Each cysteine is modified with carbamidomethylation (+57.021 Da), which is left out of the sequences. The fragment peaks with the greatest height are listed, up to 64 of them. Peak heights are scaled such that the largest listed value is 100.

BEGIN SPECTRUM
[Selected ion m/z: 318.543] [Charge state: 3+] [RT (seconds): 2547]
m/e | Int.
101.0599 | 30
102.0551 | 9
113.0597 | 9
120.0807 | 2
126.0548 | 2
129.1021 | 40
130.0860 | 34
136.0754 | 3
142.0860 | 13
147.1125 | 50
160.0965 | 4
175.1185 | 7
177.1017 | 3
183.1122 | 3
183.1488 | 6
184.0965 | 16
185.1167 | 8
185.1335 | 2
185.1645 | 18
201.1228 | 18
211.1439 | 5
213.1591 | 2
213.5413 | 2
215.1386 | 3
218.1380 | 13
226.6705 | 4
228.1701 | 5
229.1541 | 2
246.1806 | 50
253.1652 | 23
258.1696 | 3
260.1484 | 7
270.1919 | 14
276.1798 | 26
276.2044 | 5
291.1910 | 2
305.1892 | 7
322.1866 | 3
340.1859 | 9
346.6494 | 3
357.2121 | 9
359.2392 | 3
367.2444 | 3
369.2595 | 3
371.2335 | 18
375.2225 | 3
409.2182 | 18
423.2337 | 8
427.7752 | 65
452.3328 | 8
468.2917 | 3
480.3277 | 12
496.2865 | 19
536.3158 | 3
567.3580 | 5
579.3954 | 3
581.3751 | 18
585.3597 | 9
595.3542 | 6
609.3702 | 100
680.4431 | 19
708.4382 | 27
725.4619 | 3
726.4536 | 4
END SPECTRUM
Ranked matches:
1. VLRPIEVK: 0.99
Elemental formula: C44H80N12O11 | Theoretical neutral mass: 952.6070 Da | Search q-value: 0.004 | Observed mass: 952.607 Da | Order not fixed by the main ion series: P4-I5
What each peak is: 147.11 y1, 246.18 y2, 375.22 y3, 585.36 y5, 371.23 y6++, 427.78 y7++, 213.16 b2, 369.26 b3, 185.13 b3++, 579.40 b5, 708.44 b6, 129.10 y1-H2O, 130.09 y1-NH3, 228.17 y2-H2O, 229.15 y2-NH3, 357.21 y3-H2O, 185.16 a2, 680.44 a6, 340.19 internal PIE, 367.24 internal LRP, 480.33 internal LRPI, 496.29 internal RPIE, 102.06 immonium E

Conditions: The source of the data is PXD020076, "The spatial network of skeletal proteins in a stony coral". Sample origin: Stylophora pistillata. Recorded for this sample: material: skeleton (cleaned skeletal powder); treatment: BS3 cross-linking; extract: EDTA-insoluble skeletal organic matrix. Proteins were subjected to digestion with trypsin. Analysis was carried out on Q Exactive HF.